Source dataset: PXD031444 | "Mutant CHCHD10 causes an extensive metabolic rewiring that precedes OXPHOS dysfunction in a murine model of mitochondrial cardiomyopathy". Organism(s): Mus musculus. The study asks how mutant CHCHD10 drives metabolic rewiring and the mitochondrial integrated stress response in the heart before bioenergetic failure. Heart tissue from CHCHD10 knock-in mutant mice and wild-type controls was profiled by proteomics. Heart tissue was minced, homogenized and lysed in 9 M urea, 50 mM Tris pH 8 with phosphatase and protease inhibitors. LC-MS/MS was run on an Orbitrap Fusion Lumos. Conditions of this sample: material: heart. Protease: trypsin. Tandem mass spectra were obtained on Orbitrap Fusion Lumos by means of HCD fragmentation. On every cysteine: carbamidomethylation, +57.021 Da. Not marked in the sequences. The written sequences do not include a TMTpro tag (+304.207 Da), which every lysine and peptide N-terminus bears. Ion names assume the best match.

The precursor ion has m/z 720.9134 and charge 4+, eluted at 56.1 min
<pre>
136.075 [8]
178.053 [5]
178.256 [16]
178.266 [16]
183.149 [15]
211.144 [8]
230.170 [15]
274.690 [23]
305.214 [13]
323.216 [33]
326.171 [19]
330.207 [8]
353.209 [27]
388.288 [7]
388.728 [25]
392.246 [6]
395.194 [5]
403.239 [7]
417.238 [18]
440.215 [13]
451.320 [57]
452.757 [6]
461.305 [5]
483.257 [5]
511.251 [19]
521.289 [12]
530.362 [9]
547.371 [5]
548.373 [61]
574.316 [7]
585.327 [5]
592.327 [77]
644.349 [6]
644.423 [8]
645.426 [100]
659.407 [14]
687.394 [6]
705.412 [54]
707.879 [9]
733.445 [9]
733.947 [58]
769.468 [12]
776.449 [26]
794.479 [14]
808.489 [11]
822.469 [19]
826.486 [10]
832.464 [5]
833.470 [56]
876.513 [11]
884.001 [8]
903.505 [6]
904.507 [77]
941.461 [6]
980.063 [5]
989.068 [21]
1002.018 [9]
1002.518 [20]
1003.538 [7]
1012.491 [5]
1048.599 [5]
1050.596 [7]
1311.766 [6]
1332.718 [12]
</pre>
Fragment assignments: {"451.320": "y1+", "548.373": "y2+", "274.690": "y2++", "645.426": "y3+", "323.216": "y3++", "808.489": "y4+", "733.947": "y7++", "769.468": "y8++", "826.486": "y9++", "884.001": "y10++", "989.068": "y12++", "392.246": "b1+", "521.289": "b2+", "592.327": "b3+", "705.412": "b4+", "776.449": "b5+", "833.470": "b6+", "904.507": "b7+", "530.362": "y2-H2O+", "980.063": "y12-H2O++", "574.316": "b3-H2O+", "687.394": "b4-H2O+", "876.513": "a7+", "183.149": "internal PL-CO", "211.144": "internal PL", "326.171": "internal PLD", "440.215": "internal PLDN", "511.251": "internal PLDNA", "659.407": "internal PKE", "822.469": "internal PKEY", "136.075": "imm(Y)", "305.214": "whole tag"}
Sequence: SEALAGAPLDNAPKEYPPK (secure)
Modifications: only the fixed ones
Formula: C112[13C]21H213N25[15N]6O38
Error: +1.1 ppm
Matched intensity: 74%
Bonds covered: 15 of 18
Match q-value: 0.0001
Protein's organism: Mus musculus
Order not fixed by the main ion series: P8-L9, P13-E15